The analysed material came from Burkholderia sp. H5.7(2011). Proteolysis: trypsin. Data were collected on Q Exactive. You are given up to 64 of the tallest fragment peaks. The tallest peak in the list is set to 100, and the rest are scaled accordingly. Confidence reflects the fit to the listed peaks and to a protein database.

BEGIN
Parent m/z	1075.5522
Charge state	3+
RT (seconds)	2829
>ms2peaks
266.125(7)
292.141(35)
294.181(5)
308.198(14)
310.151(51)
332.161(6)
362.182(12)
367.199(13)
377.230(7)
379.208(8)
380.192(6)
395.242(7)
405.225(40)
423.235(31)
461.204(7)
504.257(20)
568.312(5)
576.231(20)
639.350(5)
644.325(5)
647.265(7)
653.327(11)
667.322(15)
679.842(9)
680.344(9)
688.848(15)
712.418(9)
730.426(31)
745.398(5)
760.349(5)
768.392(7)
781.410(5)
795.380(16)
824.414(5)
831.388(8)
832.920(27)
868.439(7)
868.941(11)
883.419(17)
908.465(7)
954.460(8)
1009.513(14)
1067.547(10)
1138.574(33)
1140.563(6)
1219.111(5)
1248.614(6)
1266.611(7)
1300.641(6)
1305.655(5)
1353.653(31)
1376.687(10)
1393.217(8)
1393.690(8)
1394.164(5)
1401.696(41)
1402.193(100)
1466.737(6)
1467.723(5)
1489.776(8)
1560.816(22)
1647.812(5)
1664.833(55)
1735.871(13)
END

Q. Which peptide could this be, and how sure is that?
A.
1) AHTLPPLPYAEDALAPTISQETIQYHYGK (confidence 99%)

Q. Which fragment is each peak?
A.
y3	367.199
y4	504.257
y5	667.322
y6	795.380
y7	908.465
y8	1009.513
y10	1266.611
y11	1353.653
y12	1466.737
y14	1664.833
y14^2	832.920
y15	1735.871
y15^2	868.439
y25^2	1401.696
b3	310.151
b4	423.235
b7	730.426
b12	1305.655
b12^2	653.327
b13	1376.687
b13^2	688.848
b14	1489.776
b14^2	745.398
b15	1560.816
y10-H2O	1248.614
y14-NH3	1647.812
y14-NH3^2	824.414
b3-H2O	292.141
b4-H2O	405.225
b7-H2O	712.418
b12-H2O^2	644.325
b13-H2O^2	679.842
a4	395.242
LPP internal	308.198
PYA internal	332.161
PYAE internal	461.204
PPLPY internal	568.312
PYAED internal	576.231
PPLPYA internal	639.350
PYAEDA internal	647.265
b13-H2O^2 isotope	680.344
y15^2 isotope	868.941
y25^2 isotope	1402.193

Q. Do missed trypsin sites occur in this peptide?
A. No missed cleavages.